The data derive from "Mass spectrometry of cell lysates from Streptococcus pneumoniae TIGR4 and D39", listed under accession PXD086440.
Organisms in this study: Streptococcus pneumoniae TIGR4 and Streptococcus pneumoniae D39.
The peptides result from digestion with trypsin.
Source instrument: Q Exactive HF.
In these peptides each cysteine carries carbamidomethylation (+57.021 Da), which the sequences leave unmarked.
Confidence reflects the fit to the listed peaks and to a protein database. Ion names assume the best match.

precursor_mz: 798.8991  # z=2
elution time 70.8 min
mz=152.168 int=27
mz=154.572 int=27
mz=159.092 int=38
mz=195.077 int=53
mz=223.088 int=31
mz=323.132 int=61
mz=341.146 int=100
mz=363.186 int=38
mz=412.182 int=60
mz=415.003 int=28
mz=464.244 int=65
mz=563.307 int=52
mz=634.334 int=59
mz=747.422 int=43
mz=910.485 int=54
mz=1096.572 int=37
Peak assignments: b3-H2O+ (341.146); y4+ (464.244); b4-H2O+ (412.182); y6+ (634.334); y8+ (910.485); y5+ (563.307); y7+ (747.422); y3+ (363.186); immonium W (159.092); y9+ (1096.572)
Sequences that fit:
- ETQAAWYLAVTSEK (almost certain, 99%)
Mods: none
Elemental formula: C72H109N17O24
Monoisotopic mass: 1595.7831 Da
Matched intensity: 71%
Backbone bonds with an ion: 7 of 13
Source protein: Probable transketolase (tkt, P22976)
Protein positions: 495-508
Organism: Streptococcus pneumoniae
Order not fixed by the main ion series: E1-A5, S12-K14